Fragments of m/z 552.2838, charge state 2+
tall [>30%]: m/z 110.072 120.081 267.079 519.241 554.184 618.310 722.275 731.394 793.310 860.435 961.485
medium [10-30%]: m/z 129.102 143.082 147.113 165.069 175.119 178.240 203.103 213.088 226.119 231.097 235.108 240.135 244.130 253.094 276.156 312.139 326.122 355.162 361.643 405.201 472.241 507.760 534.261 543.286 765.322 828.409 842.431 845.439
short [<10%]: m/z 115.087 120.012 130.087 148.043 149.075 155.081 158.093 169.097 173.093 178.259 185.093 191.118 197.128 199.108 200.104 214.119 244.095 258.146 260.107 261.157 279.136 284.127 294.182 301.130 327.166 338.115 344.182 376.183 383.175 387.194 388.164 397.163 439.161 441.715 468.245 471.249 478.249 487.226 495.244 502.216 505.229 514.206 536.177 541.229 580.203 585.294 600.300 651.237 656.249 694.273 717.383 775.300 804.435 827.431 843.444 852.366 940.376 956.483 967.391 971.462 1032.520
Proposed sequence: AATELVNEEK, near certain
Mods: none | Precursor mass error: +2.2 ppm | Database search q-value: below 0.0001 | Observed mass: 1102.553 Da | Residues the ladder does not order: none
What each peak is: y6+ = 731.394 | y5+ = 618.310 | y7+ = 860.435 | y8+ = 961.485 | y4+ = 519.241 | b2+ = 143.082 | y1+ = 147.113 | y1-H2O+ = 129.102 | y9-H2O++ = 507.760 | b4-H2O+ = 355.162 | y2+ = 276.156 | b3-H2O+ = 226.119 | b3+ = 244.130 | y3+ = 405.201 | y8-H2O++ = 472.241 | b8+ = 828.409 | y7-H2O+ = 842.431 | y2-H2O+ = 258.146 | y1-NH3+ = 130.087 | int TEL = 344.182 | y4-NH3+ = 502.216 | b5-H2O+ = 468.245 | a2+ = 115.087 | y5-H2O+ = 600.300 | y9+ = 1032.520

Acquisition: Taxon: Moorella thermoacetica ATCC 39073. Experimental condition: strain: ATCC 39073. Peptides were produced with trypsin as the protease. These are HCD spectra acquired on Orbitrap Fusion Lumos.